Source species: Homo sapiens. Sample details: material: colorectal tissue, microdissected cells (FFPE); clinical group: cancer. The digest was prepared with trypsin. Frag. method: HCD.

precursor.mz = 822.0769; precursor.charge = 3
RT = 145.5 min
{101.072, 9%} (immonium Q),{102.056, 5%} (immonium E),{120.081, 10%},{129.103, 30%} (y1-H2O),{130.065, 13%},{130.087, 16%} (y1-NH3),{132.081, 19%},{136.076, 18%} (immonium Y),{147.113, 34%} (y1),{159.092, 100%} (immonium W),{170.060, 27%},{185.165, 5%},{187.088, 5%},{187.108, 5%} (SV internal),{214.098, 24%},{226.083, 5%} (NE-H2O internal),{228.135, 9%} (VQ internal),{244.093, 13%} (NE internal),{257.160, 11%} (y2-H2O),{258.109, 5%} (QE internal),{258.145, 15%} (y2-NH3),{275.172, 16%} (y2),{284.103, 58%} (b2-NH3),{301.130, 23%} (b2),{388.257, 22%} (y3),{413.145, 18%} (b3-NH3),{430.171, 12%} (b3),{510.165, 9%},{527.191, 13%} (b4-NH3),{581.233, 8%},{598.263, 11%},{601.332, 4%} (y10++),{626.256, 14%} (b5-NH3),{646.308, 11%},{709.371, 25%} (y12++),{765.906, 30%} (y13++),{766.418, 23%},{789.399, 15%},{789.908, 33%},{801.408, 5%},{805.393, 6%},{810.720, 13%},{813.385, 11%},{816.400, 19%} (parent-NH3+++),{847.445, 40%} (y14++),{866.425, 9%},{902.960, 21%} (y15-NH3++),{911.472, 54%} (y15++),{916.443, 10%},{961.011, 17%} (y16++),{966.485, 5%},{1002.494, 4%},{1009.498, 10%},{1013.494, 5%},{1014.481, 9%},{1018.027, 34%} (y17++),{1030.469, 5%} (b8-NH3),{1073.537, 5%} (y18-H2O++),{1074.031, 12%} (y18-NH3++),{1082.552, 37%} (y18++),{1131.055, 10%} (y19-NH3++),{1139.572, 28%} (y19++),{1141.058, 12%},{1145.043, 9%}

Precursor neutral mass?
Result 2463.209 Da; calc: (m/z − 1.00728) × 3.

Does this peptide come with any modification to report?
No reportable modification.

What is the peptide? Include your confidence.
1. WNENVQYLSEDRSVQEVLQK (0.99)

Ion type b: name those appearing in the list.
b2 and b3.

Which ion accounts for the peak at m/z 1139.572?
The signal at m/z 1139.572 is annotated y19++: the last 19 residues (NENVQYLSEDRSVQEVLQK), charge 2+.

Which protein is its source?
Origin recognition complex subunit 4 (ORC4, O43929), residues 249 to 268.